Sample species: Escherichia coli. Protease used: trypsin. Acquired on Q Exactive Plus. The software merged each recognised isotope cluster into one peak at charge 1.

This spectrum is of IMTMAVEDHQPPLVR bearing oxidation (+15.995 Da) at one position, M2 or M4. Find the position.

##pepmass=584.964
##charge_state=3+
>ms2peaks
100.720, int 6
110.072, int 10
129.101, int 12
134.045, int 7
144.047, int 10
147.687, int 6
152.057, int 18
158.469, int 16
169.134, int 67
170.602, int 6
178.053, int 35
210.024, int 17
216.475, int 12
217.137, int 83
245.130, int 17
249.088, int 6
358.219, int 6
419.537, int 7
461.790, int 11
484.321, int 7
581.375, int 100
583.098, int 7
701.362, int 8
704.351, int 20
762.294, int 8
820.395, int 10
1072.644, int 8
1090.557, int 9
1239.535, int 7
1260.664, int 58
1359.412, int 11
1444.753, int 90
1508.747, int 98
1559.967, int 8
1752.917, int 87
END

Checked against b2 at 245.130, y12²⁺ at 704.351 and y13 at 1508.747: M4 fits, no fit for M2. site: M4 | peptide: IMTM(ox)AVEDHQPPLVR.

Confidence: secure, 99%
Ion assignments:
484.321 y4
581.375 y5
1090.557 y9
1260.664 y11
704.351 y12²⁺
1508.747 y13
820.395 y14²⁺
245.130 b2
1444.753 y13-CH4SO
217.137 a2
249.088 TM(ox) internal
110.072 immonium H